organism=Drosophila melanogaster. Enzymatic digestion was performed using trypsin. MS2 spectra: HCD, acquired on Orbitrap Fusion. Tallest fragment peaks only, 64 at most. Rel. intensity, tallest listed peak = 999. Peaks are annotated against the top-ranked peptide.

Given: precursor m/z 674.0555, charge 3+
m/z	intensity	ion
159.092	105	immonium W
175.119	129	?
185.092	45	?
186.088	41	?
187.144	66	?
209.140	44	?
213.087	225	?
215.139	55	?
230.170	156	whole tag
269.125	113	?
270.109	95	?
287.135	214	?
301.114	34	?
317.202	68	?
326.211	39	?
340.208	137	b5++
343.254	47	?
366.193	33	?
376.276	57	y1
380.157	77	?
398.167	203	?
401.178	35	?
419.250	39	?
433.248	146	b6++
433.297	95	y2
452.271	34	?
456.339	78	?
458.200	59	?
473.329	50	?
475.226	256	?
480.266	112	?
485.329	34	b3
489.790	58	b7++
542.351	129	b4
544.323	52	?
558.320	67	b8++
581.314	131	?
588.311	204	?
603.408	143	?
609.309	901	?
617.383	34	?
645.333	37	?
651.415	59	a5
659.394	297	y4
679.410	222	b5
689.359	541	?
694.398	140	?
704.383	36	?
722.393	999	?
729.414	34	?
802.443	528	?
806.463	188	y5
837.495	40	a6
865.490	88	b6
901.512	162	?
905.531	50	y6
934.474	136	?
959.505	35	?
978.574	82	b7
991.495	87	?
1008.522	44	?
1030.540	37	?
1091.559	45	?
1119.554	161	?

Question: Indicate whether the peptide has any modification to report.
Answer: Yes, this peptide has a TMT 6/10/11-plex tag on the N-terminus and a TMT 6/10/11-plex tag on K14.

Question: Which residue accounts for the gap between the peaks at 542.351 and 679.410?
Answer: A gap of 137.059 fits histidine (H), residue mass 137.059.

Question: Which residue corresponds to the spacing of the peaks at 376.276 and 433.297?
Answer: Measured gap 57.021 versus residue mass 57.021: a match to glycine (G).

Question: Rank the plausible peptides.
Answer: {"[+229.1629]-AALGHWIHVFPEGK[+229.1629]": "99%"}